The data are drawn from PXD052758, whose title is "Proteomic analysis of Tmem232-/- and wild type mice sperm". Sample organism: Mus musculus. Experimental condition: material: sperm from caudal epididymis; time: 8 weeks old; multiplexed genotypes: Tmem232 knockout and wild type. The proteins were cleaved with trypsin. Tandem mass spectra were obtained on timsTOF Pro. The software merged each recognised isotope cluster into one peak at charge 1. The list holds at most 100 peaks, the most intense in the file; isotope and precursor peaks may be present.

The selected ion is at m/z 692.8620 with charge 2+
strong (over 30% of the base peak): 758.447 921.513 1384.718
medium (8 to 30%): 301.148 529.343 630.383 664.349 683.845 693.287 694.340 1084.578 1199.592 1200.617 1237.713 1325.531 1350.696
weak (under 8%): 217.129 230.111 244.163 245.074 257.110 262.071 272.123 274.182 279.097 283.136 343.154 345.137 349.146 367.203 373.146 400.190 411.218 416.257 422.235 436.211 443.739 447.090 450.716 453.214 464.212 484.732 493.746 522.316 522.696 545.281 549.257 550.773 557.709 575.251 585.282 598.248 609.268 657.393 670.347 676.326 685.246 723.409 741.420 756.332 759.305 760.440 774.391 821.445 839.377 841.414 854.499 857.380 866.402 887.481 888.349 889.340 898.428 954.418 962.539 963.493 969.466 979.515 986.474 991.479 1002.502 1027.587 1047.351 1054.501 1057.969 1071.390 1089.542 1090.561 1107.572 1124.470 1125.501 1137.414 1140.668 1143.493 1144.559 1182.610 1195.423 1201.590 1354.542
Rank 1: GKDYYQTLGLAR (secure, 99%)
Chemical formula: C62H97N17O19 | Monoisotopic mass: 1383.7147 Da | Precursor mass error: -3.8 ppm | Share of listed intensity explained: 49% | Backbone bonds with an ion: 8 of 11 | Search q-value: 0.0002 | Protein match: DnaJ homolog subfamily B member 1 (Dnajb1, Q9QYJ3) | Position in protein: 2-13 | Taxon: Mus musculus | Stretches of unproven order: G9-R12
Interpreted peaks:
| m/z | ion |
|---|---|
| 1384.718 | precursor |
| 921.513 | y8 |
| 758.447 | y7 |
| 1084.578 | y9 |
| 630.383 | y6 |
| 683.845 | precursor-H2O^2+ |
| 529.343 | y5 |
| 301.148 | b3 |
| 1199.592 | y10 |
| 664.349 | y11^2+ |
| 464.212 | b4 |
| 741.420 | y7-NH3 |
| 416.257 | y4 |
| 609.268 | b5-H2O |
| 969.466 | b8 |
| 283.136 | b3-H2O |